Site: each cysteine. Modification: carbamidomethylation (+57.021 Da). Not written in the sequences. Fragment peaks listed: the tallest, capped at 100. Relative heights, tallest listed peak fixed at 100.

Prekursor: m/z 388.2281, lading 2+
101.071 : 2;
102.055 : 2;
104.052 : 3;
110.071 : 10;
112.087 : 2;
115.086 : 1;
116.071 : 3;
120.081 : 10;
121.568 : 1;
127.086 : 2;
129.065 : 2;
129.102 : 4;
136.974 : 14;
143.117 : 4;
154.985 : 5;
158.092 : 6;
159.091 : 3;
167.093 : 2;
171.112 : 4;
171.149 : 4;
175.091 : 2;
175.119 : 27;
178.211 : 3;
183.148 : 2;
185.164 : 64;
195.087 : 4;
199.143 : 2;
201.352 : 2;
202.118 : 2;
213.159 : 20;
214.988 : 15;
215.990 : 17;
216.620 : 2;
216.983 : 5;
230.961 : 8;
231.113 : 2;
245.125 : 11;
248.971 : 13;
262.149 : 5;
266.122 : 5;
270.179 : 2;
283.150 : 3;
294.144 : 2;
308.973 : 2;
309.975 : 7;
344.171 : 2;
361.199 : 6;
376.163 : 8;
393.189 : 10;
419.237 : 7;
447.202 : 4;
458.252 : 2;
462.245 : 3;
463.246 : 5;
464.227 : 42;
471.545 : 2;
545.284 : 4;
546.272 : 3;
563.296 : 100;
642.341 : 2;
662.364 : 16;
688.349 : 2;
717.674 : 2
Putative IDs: {"LVVAMSR": 0.99}
Observed mass: 774.442 Da
Fragment ions: Imm-M 104.05 | Imm-R-NH3 112.09 | internal VA-CO 143.12 | y_1-NH3 158.09 | internal VA 171.11 | internal VV-CO 171.15 | y_1 175.12 | a_2 185.16 | internal VV 199.14 | b_2 213.16 | y_2-NH3 245.13 | y_2 262.15 | internal VVA 270.18 | y_3-NH3 376.16 | y_3 393.19 | y_4-NH3 447.20 | y_4 464.23 | y_5-H2O 545.28 | y_5-NH3 546.27 | y_5 563.30 | y_6 662.36

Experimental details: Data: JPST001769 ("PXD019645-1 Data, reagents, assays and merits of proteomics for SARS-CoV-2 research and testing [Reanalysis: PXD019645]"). Proteins were subjected to digestion with trypsin. The instrument in this experiment was Orbitrap Fusion Lumos.